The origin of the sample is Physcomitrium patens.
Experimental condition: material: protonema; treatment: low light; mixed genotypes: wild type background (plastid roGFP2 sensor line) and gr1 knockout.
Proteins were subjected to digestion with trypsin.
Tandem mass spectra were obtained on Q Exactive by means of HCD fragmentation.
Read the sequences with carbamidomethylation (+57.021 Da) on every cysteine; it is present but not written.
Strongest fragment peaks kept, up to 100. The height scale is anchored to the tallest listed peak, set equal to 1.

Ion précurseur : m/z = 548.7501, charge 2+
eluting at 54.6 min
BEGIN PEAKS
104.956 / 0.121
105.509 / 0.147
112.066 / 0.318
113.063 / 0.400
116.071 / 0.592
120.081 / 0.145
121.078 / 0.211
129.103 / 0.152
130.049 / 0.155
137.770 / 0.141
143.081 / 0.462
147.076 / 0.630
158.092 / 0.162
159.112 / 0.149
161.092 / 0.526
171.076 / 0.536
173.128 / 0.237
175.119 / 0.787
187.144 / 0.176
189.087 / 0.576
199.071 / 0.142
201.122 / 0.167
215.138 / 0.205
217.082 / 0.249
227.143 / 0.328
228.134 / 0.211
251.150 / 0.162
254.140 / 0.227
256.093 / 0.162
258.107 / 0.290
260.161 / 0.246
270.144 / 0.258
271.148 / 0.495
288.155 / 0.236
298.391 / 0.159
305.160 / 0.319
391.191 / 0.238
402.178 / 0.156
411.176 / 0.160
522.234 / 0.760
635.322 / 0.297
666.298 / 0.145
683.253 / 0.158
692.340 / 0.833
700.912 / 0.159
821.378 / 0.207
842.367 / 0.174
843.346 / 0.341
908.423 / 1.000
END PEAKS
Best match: STSEGIMTDR
Match probability: 0.99
Chemical formula: C42H73N13O19S
Explained intensity: 44%
From protein: Small ribosomal subunit protein uS8c (rps8, Q6YXL1)
Location: 107-116
Taxon: Physcomitrium patens
Observed mass: 1095.486 Da
Order not fixed by the main ion series: S1-T2, T8-D9
Identified fragments: y1 (175.12), y3 (391.19), y4 (522.23), y5 (635.32), y6 (692.34), y7 (821.38), y8 (908.42), b2 (189.09), y1-NH3 (158.09), b2-H2O (171.08), b3-H2O (258.11), a2 (161.09), int. SE-H2O (199.07), int. SE (217.08)